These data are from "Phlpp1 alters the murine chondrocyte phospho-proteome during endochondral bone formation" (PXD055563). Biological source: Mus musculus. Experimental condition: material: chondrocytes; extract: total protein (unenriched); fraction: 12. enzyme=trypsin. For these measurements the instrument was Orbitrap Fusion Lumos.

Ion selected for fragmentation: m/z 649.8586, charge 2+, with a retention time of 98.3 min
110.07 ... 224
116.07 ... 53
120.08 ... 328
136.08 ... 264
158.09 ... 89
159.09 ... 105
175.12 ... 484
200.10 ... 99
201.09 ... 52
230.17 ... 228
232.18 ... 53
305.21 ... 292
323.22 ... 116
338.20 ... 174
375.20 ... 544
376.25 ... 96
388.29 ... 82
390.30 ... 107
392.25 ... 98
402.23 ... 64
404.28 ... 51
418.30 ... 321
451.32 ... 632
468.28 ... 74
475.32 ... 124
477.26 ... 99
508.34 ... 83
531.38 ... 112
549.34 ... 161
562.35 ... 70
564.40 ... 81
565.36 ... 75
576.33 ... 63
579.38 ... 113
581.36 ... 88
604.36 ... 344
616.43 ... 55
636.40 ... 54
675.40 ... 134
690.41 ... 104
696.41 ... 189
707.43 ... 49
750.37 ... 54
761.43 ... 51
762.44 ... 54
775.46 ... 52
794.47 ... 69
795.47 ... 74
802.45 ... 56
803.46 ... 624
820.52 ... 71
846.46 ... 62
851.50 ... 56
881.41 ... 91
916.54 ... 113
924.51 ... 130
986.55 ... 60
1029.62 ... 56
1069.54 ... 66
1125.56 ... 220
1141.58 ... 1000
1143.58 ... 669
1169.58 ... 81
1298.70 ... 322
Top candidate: (+304.21)-LMFLDAER [99%]
Modified residues: a TMTpro tag on the N-terminus
Elemental formula: C52[13C]7H96N12[15N]2O16S
Monoisotopic mass: 1297.7025 Da
Precursor mass error: +0.1 ppm
Share of listed intensity explained: 29%
Backbone bonds with an ion: 5 of 7
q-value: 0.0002
Source protein: Mechanosensitive cation channel TMEM63B (Tmem63b, Q3TWI9)
Location: 281-288
Observed mass: 1297.703 Da
Residues whose order the peaks leave open: L4-D5, A6-E7
Peak assignments: 175.12 y1, 375.20 y3, 750.37 y6, 881.41 y7, 418.30 b1, 549.34 b2, 696.41 b3, 924.51 b5, 158.09 y1-NH3, 390.30 a1, 1298.70 parent, 120.08 imm. F, 305.21 whole tag